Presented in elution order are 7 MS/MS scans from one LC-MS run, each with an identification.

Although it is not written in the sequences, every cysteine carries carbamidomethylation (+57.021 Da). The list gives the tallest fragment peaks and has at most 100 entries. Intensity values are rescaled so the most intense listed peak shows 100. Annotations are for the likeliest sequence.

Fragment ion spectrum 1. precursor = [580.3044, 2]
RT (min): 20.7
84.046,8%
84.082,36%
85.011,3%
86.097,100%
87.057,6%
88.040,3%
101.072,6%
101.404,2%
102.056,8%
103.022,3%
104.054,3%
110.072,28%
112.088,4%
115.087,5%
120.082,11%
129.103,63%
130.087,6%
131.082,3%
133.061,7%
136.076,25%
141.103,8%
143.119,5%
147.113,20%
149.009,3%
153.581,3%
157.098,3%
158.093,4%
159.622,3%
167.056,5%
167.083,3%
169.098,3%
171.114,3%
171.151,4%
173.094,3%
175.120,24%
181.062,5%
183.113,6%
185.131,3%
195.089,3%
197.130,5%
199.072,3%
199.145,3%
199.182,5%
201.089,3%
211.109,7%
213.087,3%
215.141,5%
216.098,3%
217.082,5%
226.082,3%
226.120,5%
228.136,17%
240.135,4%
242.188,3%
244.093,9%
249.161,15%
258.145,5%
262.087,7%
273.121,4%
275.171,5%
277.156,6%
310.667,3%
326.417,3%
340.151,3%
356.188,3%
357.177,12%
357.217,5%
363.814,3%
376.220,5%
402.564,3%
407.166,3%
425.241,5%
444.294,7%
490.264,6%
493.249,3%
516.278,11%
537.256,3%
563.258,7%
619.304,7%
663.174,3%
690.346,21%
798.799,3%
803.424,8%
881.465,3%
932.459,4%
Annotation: 147.113 is y1 +K, 275.171 is y3 +GA, 376.220 is y4 +T, 490.264 is y5 +N, 619.304 is y6 +E, 690.346 is y7 +A, 803.424 is y8 +I, 932.459 is y9 +E, 228.136 is b2 +IN, 357.177 is b3 +E, 129.103 is y1-H2O, 130.087 is y1-NH3, 258.145 is y3-NH3, 211.109 is b2-NH3, 340.151 is b3-NH3, 273.121 is internal-NTG, 84.046 is Imm-E-H2O, 84.082 is Imm-K-NH3, 86.097 is Imm-L/I, 87.057 is Imm-N, 102.056 is Imm-E
Candidate sequences: {"INEIAENTGAK": "99%"}
Elemental formula: C48H82N14O19
Monoisotopic mass: 1158.5881 Da
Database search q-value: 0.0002
Source protein: Iron-sulfur cluster-binding protein (KsCSTR_12560, Q1Q0G5)
Order not shown by the fragments: I1-N2, G9-A10

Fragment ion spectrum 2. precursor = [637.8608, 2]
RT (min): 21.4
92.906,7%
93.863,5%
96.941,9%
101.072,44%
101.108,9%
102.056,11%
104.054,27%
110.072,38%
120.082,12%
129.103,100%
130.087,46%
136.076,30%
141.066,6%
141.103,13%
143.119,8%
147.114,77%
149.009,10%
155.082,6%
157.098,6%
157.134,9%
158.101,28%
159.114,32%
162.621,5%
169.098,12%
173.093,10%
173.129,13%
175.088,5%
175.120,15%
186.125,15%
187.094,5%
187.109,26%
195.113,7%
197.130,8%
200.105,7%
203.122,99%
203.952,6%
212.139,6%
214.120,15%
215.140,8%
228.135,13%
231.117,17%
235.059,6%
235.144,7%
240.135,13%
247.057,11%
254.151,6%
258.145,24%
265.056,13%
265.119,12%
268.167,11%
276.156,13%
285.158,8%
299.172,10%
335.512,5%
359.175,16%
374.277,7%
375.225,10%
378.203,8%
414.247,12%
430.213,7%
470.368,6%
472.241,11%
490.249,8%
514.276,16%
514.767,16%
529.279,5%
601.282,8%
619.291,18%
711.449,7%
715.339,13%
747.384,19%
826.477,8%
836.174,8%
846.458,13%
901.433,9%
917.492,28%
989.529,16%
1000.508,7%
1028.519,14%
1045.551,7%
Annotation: 147.114 is y1 +K, 374.277 is y3 +VK, 711.449 is y6 +THV, 826.477 is y7 +D, 989.529 is y8 +Y, 187.109 is b2 +VS, 901.433 is b8, 1000.508 is b9 +V, 129.103 is y1-H2O, 130.087 is y1-NH3, 169.098 is b2-H2O, 268.167 is b3-H2O, 159.114 is a2, 101.108 is Imm-K, 110.072 is Imm-H, 136.076 is Imm-Y
Candidate sequences: {"VSVYDTHVVKK": "99%"}
Elemental formula: C58H95N15O17
Monoisotopic mass: 1273.7030 Da
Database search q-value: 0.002
Order not shown by the fragments: V1-S2, T6-V8
Likely interfering peptide: MVQAVKEDVEK [z=2] - 231.117 is b2, 276.156 is y2, 359.175 is b3, 375.225 is y3, 430.213 is b4, 490.249 is y4, 529.279 is b5, 619.291 is y5, 747.384 is y6, 846.458 is y7, 917.492 is y8, 1045.551 is y9

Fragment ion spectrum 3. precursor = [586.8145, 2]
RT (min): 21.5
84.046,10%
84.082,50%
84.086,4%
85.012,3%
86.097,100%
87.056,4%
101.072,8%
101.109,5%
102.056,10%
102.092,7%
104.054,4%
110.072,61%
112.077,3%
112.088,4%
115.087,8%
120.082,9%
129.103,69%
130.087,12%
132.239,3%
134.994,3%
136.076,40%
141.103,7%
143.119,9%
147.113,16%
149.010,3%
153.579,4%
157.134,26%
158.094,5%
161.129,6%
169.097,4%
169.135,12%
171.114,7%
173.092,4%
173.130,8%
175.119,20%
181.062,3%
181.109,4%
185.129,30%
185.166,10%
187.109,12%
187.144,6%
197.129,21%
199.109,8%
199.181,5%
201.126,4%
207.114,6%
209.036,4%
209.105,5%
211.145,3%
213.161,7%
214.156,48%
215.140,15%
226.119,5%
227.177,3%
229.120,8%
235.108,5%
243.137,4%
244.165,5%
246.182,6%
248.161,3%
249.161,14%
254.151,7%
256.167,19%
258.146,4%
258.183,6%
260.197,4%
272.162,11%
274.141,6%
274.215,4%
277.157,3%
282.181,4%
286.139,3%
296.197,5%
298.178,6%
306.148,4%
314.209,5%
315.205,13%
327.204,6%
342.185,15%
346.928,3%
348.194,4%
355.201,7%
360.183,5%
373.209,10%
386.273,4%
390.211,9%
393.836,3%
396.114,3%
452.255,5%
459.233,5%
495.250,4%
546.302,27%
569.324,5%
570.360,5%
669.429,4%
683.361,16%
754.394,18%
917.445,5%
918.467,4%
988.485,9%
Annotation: 175.119 is y1 +R, 390.211 is y4 +GGT, 546.302 is y6 +GV, 683.361 is y7 +H, 342.185 is y7^2, 754.394 is y8 +A, 459.233 is y9^2 +Y, 988.485 is y10 +A, 185.129 is b2 +AL, 256.167 is b3 +A, 158.094 is y1-NH3, 157.134 is a2, 306.148 is internal-AYA, 348.194 is internal-LAY, 86.097 is Imm-L/I, 110.072 is Imm-H, 112.088 is Imm-R-NH3, 136.076 is Imm-Y
Candidate sequences: {"ALAYAHGVGGTR": "99%"}
Elemental formula: C51H81N17O15
Monoisotopic mass: 1171.6098 Da
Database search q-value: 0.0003
Source protein: Ketol-acid reductoisomerase (NADP(+)) (ilvC, Q1PW68)
Order not shown by the fragments: A1-L2, G7-V8, G9-T11

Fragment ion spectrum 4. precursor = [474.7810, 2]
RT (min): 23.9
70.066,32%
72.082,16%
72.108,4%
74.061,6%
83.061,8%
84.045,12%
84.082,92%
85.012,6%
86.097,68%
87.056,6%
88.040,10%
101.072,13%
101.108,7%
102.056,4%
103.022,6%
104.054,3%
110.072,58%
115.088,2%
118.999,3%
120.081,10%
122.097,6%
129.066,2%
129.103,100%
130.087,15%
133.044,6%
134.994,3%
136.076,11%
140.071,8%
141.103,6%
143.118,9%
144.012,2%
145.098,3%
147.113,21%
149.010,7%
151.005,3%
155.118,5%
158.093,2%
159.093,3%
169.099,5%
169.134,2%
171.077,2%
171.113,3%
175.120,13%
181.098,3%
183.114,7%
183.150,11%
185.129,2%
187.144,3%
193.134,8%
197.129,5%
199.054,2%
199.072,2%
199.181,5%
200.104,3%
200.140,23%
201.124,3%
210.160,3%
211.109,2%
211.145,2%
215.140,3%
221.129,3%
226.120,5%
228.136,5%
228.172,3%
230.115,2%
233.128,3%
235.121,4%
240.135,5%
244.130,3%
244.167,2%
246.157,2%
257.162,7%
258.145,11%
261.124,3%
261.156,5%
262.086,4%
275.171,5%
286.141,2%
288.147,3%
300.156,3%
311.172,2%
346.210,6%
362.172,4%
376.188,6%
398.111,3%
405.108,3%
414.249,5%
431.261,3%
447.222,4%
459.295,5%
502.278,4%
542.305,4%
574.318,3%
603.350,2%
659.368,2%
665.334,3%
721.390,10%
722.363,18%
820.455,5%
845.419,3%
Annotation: 147.113 is y1 +K, 275.171 is y2 +Q, 346.210 is y3 +A, 459.295 is y4 +L, 574.318 is y5 +D, 721.390 is y6 +F, 820.455 is y7 +V, 228.172 is b2 +KV, 603.350 is b5 +FDL, 129.103 is y1-H2O, 130.087 is y1-NH3, 257.162 is y2-H2O, 258.145 is y2-NH3, 210.160 is b2-H2O, 211.145 is b2-NH3, 101.108 is a1, 300.156 is internal-DLA, 362.172 is internal-VFD, 376.188 is internal-FDL, 447.222 is internal-FDLA, 72.082 is Imm-V, 84.045 is Imm-Q-NH3, 84.082 is Imm-K-NH3, 86.097 is Imm-L/I, 88.040 is Imm-D, 101.072 is Imm-Q, 120.081 is Imm-F
Candidate sequences: {"KVFDLAQK": "99%"}
Elemental formula: C44H73N11O12
Monoisotopic mass: 947.5440 Da
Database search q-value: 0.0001
Order not shown by the fragments: none

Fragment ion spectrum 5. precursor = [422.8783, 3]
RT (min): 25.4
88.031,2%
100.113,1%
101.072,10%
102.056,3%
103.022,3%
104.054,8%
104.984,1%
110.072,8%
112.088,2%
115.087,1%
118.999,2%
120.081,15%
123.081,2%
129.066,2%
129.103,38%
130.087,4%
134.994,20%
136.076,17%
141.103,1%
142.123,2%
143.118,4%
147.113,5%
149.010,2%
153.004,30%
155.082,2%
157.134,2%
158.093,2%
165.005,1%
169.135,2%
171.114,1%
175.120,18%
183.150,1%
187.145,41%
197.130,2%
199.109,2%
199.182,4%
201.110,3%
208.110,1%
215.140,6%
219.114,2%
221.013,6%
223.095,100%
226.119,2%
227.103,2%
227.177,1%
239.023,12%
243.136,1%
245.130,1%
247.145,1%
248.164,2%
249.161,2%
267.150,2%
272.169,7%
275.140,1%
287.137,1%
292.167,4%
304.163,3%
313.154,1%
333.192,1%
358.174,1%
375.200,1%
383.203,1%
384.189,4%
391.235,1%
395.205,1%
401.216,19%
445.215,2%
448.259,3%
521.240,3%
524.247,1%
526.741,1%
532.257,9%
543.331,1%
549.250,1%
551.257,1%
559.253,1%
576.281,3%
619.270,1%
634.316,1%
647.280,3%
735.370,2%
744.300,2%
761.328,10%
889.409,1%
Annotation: 175.120 is y1 +R, 304.163 is y2 +E, 401.216 is y3 +P, 201.110 is y3^2, 532.257 is y4 +M, 647.280 is y5 +D, 761.328 is y6 +N, 445.215 is y7^2 +K, 215.140 is b2 +TL, 735.370 is b6, 158.093 is y1-NH3, 287.137 is y2-NH3, 383.203 is y3-H2O, 384.189 is y3-NH3, 744.300 is y6-NH3, 197.130 is b2-H2O, 187.145 is a2, 358.174 is internal-KND, 521.240 is internal-YKND, 102.056 is Imm-E, 104.054 is Imm-M, 112.088 is Imm-R-NH3, 136.076 is Imm-Y
Candidate sequences: {"TLYKNDMPER": "99%"}
Elemental formula: C54H87N15O18S
Monoisotopic mass: 1265.6074 Da
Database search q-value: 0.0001
Order not shown by the fragments: T1-L2

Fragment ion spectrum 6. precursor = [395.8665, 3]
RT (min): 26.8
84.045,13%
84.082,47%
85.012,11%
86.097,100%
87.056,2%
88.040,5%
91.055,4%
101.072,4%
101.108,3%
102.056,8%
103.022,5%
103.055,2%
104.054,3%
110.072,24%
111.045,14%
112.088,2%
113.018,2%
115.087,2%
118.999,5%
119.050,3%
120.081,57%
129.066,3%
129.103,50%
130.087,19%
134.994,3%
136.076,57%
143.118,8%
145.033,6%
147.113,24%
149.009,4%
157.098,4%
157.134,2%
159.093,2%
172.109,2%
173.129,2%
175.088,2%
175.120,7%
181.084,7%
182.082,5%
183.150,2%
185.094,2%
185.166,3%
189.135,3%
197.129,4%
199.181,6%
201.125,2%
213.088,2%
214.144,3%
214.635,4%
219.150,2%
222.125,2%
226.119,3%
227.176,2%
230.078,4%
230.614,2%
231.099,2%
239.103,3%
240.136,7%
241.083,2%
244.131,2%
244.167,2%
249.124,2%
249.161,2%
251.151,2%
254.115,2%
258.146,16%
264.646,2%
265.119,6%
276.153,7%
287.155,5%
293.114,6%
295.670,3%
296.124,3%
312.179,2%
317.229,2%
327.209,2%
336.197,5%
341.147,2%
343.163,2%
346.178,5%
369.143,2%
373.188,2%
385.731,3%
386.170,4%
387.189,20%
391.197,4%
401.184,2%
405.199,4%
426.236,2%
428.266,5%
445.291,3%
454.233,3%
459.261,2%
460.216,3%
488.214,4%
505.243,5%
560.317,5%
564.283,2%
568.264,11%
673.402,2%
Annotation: 147.113 is y1 +K, 276.153 is y2 +E, 405.199 is y3 +E, 568.264 is y4 +Y, 391.197 is b3 +FKD, 505.243 is b4 +N, 129.103 is y1-H2O, 130.087 is y1-NH3, 258.146 is y2-H2O, 387.189 is y3-H2O, 373.188 is b3-H2O, 488.214 is b4-NH3, 230.078 is internal-DN, 244.131 is internal-KD, 265.119 is internal-YE-CO, 293.114 is internal-YE, 343.163 is internal-DNL, 84.045 is Imm-E-H2O, 84.082 is Imm-K-NH3, 86.097 is Imm-L/I, 87.056 is Imm-N, 88.040 is Imm-D, 101.108 is Imm-K, 102.056 is Imm-E, 120.081 is Imm-F, 136.076 is Imm-Y
Candidate sequences: {"FKDNLYEEK": "99%"}
Elemental formula: C54H80N12O18
Monoisotopic mass: 1184.5714 Da
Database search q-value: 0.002
Order not shown by the fragments: F1-D3

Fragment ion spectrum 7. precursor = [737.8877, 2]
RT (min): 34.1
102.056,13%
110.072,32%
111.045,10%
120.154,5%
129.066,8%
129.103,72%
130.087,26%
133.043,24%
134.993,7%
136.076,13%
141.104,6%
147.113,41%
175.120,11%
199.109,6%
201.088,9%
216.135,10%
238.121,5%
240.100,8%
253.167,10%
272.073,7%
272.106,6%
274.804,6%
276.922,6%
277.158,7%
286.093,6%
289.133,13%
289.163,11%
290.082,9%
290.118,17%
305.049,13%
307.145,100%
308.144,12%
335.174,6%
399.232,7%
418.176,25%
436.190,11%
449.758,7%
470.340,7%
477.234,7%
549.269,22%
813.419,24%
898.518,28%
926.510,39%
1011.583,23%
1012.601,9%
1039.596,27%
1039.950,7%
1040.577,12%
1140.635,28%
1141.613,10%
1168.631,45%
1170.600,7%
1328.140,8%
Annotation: 147.113 is y1 +K, 307.145 is y2 +C, 436.190 is y3 +E, 549.269 is y4 +L, 399.232 is b3 +LRE, 813.419 is b8, 926.510 is b9 +I, 1039.596 is b10 +L, 1168.631 is b11 +E, 129.103 is y1-H2O, 130.087 is y1-NH3, 289.133 is y2-H2O, 290.118 is y2-NH3, 418.176 is y3-H2O, 253.167 is b2-NH3, 898.518 is a9, 1140.635 is a11, 129.066 is internal-GA, 272.073 is internal-EC-H2O, 290.082 is internal-EC, 102.056 is Imm-E, 133.043 is Imm-C(cam)
Candidate sequences: {"LREQTGAGILECK": "90%"}
Elemental formula: C61H107N19O21S
Monoisotopic mass: 1473.7610 Da
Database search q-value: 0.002
Source protein: Elongation factor Ts (tsf, Q1Q2J4)
Order not shown by the fragments: L1-E3, Q4-G8

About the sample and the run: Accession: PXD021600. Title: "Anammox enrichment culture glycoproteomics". Organisms in this study: Candidatus Kuenenia stuttgartensis and Candidatus Brocadia sapporoensis. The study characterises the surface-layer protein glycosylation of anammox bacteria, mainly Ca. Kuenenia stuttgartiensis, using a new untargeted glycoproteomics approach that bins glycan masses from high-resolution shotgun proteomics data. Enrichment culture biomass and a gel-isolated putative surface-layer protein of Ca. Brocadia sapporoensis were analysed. The sample: material: enrichment culture biomass. For digestion, trypsin was used. Setup: Q Exactive, HCD.